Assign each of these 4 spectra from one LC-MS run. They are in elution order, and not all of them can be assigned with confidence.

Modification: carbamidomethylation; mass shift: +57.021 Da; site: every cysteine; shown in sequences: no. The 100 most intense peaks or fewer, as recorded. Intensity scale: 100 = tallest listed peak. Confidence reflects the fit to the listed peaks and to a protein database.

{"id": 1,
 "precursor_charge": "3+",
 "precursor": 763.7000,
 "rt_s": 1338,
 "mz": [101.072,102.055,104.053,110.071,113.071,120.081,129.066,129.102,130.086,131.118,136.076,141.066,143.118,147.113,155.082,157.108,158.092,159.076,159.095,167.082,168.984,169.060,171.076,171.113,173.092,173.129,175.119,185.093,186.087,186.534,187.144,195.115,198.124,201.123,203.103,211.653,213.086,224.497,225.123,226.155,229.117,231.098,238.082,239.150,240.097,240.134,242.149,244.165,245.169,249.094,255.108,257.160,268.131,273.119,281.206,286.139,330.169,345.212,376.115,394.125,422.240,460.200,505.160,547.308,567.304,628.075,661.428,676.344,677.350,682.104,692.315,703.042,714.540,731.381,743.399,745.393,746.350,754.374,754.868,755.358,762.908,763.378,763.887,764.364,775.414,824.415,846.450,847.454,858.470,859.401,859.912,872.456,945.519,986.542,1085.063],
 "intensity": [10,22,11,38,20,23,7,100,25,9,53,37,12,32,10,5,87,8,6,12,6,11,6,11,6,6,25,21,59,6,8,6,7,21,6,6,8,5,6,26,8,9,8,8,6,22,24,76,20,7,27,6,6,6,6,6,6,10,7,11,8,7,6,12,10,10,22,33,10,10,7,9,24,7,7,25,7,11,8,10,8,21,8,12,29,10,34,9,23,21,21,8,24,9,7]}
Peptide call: NASMNTQHGTATEVAVETTTPK as its M+1 isotope, probability 0.90
Fragment matches:
mz,ion
129.102,y1-18
158.092,a2
244.165,y2
186.087,b2
110.071,imm. H
846.450,y8
676.344,y6
147.113,y1
775.414,y7
255.108,b3-18
226.155,y2-18
130.086,y1-17
945.519,y9
102.055,imm. E
245.169,y2 isotope
547.308,y5
104.053,imm. M
169.060,b2-17
677.350,y6 isotope
345.212,y3
101.072,imm. Q
847.454,y8 isotope
330.169,y6-17^2
159.095,a2 isotope
273.119,b3

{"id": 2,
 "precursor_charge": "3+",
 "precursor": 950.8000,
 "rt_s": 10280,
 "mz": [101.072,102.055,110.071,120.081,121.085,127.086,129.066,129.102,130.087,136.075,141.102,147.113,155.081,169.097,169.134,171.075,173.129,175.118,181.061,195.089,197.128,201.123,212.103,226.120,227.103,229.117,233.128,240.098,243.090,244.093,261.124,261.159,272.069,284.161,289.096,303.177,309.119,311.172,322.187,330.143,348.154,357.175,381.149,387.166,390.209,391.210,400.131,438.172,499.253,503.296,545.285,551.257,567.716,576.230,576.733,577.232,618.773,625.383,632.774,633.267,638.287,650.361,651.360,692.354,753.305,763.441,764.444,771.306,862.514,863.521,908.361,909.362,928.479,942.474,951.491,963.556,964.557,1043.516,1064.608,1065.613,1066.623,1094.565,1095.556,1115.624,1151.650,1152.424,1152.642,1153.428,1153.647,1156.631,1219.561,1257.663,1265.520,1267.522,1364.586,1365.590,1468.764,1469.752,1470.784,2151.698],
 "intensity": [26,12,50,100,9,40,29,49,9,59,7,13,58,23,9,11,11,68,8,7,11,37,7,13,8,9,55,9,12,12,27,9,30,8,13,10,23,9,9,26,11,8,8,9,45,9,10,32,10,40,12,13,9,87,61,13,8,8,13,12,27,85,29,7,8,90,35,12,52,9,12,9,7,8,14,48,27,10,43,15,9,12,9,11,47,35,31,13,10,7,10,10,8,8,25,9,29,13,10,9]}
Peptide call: QCQDSLGHQDLVGPYSTTVLFISQR as its M+1 isotope, probability 0.75; QCQDSLGHQ[Deamidated]DLVGPYSTTVLFISQR, probability 0.15
Fragment matches for the first candidate:
mz,ion
120.081,imm. F
763.441,y6
576.230,b10-18^2
650.361,y5
175.118,y1
576.733,b10-18^2 isotope
136.075,imm. Y
155.081,internal GP
233.128,internal PY-28
862.514,y7
110.071,imm. H
963.556,y8
1151.650,y10
390.209,y3
1064.608,y9
503.296,y4
127.086,internal GP-28
201.123,internal SL
764.444,y6 isotope
1152.424,b10-17
438.172,internal GHQD
272.069,b2-17
651.360,y5 isotope
1468.764,y13
964.557,y8 isotope
261.124,internal PY
101.072,a1
330.143,internal PYS-18
1364.586,b12-17
1065.613,y9 isotope
1153.428,b10-17 isotope
289.096,b2
632.774,b11-18^2
577.232,b10-18^2 2nd isotope
633.267,b11-17^2
771.306,b7-18
908.361,b8-18
244.093,internal QD
173.129,internal SL-28
348.154,internal PYS
303.177,y2
400.131,b3-17
229.117,internal DL
1365.590,b12-17 isotope
1066.623,y9 2nd isotope
391.210,y3 isotope
863.521,y7 isotope
909.362,b8-18 isotope
261.159,internal LF
121.085,imm. F isotope
357.175,internal QDL
381.149,internal HQD
1265.520,b11-17
195.089,internal GH

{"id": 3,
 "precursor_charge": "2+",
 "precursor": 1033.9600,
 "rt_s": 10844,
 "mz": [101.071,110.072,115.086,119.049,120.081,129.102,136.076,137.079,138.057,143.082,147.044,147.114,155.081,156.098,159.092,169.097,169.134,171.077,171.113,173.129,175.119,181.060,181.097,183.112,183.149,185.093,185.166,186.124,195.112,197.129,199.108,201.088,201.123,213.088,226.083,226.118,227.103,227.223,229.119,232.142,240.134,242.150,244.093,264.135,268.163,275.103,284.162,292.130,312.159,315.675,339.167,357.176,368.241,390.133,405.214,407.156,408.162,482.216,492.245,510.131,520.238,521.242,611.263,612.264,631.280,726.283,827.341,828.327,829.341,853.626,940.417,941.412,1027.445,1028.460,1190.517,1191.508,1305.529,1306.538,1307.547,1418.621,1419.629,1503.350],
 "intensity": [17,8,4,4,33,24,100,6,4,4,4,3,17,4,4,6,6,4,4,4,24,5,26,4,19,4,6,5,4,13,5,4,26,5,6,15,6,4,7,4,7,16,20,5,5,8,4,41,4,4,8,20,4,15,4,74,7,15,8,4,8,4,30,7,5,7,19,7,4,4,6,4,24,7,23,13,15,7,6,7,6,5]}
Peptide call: YQDLQLDYSLTDEFCR as its M+1 isotope, probability 0.85; YQDLQ[Deamidated]LDYSLTDEFCR, probability 0.05
A deamidated peptide is hard to tell from a heavier isotope of the unmodified one.
Fragment matches for the first candidate:
mz,ion
136.076,imm. Y
407.156,b3
292.130,b2
120.081,imm. F
611.263,y4
201.123,internal SL
1027.445,y8
175.119,y1
1190.517,y9
357.176,internal QDL
244.093,internal QD
827.341,y6
101.071,imm. Q
242.150,internal LQ
1305.529,y10
390.133,b3-17
482.216,y3
275.103,b2-17
492.245,a4
520.238,b4
726.283,y5
408.162,b3 isotope
612.264,y4 isotope
229.119,internal DL
1306.538,y10 isotope
1418.621,y11
137.079,imm. Y isotope
940.417,y7
1307.547,y10 2nd isotope
1419.629,y11 isotope
631.280,b5-17
264.135,a2
941.412,y7 isotope
521.242,b4 isotope
183.112,internal SL-18
173.129,internal SL-28

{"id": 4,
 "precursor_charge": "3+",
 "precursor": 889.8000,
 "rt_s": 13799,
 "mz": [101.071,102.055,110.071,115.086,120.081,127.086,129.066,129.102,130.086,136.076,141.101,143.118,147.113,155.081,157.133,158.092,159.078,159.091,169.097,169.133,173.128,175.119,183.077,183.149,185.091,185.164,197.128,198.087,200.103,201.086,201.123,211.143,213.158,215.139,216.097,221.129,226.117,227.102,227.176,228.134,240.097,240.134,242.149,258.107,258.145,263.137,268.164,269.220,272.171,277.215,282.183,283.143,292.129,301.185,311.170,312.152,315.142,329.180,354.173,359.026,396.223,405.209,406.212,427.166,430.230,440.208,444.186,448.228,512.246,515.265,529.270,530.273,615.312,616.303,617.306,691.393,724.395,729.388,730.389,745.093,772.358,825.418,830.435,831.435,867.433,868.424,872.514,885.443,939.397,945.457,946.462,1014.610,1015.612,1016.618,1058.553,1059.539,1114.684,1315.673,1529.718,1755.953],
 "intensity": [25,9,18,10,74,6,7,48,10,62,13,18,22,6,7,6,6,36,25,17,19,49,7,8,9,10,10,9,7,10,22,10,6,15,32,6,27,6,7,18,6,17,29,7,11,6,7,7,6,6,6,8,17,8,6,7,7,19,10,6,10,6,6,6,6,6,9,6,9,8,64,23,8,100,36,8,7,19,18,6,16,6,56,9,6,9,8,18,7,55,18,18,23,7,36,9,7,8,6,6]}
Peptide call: NTLWQELPAVQASGLLDTLSPQER as its M+1 isotope, probability 0.90
Fragment matches:
mz,ion
616.303,y5
529.270,y4
830.435,y7
945.457,y8
175.119,y1
159.091,imm. W
1058.553,y9
617.306,y5 isotope
216.097,b2
101.071,imm. Q
530.273,y4 isotope
729.388,y6
329.180,b3
730.389,y6 isotope
946.462,y8 isotope
885.443,b7
240.134,internal SGL-18
772.358,b6
258.145,internal SGL
396.223,internal PAVQ
102.055,imm. E
512.246,y4-17
868.424,b7-17
198.087,b2-18
831.435,y7 isotope
444.186,internal WQE
515.265,b4
1315.673,y12
301.185,a3
312.152,b3-17
268.164,internal PAV
311.170,b3-18
158.092,y1-17
867.433,b7-18

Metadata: Species: Homo sapiens. Experimental condition: strain: primary human umbilical vein endothelial cells (HUVEC); material: cells; extract: nuclear protein fraction; treatment: untreated control; method: Q Exactive, data-dependent label-free. Enzyme: trypsin. Note that fragmentation was by HCD.